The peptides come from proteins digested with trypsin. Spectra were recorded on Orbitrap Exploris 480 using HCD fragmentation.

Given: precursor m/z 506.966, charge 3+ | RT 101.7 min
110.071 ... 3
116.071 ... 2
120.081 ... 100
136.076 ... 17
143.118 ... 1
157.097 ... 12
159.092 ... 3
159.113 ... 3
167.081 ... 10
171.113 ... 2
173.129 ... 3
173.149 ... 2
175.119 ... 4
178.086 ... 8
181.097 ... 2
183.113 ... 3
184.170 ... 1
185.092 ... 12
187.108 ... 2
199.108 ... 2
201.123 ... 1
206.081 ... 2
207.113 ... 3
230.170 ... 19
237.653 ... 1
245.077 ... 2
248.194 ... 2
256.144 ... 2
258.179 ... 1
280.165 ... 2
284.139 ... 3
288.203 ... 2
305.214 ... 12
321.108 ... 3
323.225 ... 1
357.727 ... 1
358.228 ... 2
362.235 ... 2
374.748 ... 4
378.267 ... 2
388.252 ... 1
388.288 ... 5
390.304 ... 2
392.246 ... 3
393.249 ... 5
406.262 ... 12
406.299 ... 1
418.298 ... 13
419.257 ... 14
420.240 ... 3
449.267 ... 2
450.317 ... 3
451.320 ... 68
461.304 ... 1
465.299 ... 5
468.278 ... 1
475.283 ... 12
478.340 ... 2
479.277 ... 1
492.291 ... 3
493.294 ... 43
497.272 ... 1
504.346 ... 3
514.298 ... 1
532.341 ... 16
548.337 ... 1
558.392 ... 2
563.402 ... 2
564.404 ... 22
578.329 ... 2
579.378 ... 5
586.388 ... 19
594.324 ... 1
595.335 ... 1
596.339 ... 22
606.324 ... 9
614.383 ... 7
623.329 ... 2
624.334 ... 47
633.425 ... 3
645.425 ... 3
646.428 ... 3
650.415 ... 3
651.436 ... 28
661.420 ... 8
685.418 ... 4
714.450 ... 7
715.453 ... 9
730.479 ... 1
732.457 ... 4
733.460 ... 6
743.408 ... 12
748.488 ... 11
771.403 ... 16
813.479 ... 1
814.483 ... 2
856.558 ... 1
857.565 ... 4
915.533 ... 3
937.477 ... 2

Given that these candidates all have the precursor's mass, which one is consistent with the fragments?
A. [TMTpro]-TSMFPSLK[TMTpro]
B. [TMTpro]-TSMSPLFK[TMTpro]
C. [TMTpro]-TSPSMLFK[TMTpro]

Best fit: A
Matched b and y ions: 9 for A, 4 for B and 3 for C.

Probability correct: 0.99
What each peak is:
| m/z | ion |
|---|---|
| 120.081 | imm F |
| 157.097 | PS-CO internal |
| 167.081 | PS-H2O internal |
| 173.129 | SL-CO internal |
| 183.113 | SL-H2O internal |
| 185.092 | PS internal |
| 201.123 | SL internal |
| 305.214 | tag ion |
| 374.748 | y(4)++ |
| 378.267 | a(1)+ |
| 406.262 | b(1)+ |
| 451.320 | y(1)+ |
| 465.299 | a(2)+ |
| 475.283 | b(2)-H2O+ |
| 493.294 | b(2)+ |
| 564.404 | y(2)+ |
| 596.339 | a(3)+ |
| 606.324 | b(3)-H2O+ |
| 624.334 | b(3)+ |
| 633.425 | y(3)-H2O+ |
| 651.436 | y(3)+ |
| 730.479 | y(4)-H2O+ |
| 743.408 | a(4)+ |
| 748.488 | y(4)+ |
| 771.403 | b(4)+ |
| 937.477 | b(6)-H2O+ |